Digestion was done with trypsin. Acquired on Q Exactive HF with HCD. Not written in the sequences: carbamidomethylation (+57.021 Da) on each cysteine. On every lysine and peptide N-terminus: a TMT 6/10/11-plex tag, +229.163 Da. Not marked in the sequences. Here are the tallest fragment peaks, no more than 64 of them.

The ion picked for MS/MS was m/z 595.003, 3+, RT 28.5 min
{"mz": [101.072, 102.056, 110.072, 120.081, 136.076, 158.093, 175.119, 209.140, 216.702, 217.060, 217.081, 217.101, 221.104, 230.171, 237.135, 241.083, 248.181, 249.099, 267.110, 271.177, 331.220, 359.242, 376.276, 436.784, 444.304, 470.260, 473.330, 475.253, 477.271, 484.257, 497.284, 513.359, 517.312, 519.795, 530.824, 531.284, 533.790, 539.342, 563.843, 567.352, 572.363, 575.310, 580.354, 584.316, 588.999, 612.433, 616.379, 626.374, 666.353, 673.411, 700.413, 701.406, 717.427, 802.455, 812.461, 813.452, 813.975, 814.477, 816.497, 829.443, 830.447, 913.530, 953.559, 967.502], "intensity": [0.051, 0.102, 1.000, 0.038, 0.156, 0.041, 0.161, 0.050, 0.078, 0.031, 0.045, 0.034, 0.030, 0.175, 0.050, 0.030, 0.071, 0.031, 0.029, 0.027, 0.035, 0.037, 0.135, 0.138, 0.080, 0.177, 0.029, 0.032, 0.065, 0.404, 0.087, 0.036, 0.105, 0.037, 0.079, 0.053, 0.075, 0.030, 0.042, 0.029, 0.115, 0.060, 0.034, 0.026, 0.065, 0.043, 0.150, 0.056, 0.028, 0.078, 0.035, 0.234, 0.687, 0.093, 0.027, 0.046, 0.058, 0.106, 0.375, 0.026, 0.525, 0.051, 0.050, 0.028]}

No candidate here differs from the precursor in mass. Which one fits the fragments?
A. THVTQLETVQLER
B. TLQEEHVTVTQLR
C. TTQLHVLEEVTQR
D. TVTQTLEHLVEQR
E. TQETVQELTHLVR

Answer B: TLQEEHVTVTQLR. Matched fragment ions of the b and y series: 4 for A, 15 for B, 3 for C, 3 for D and 2 for E.

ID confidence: 99%
Assignments:
- Imm-Q, 101.072
- Imm-E, 102.056
- Imm-H, 110.072
- y1-17, 158.093
- y1, 175.119
- internal-HV-28, 209.140
- tag ion, 230.171
- internal-HV, 237.135
- internal-EH-18, 249.099
- internal-EH, 267.110
- y2-17, 271.177
- b1, 331.220
- b2, 444.304
- b6-18^2, 475.253
- b6^2, 484.257
- y4, 517.312
- b7^2, 533.790
- b3, 572.363
- b8-18^2, 575.310
- b8^2, 584.316
- prec-18^3, 588.999
- y5, 616.379
- a4, 673.411
- b4, 701.406
- y6, 717.427
- a5, 802.455
- y7, 816.497
- b5, 830.447
- y8, 953.559
- b6, 967.502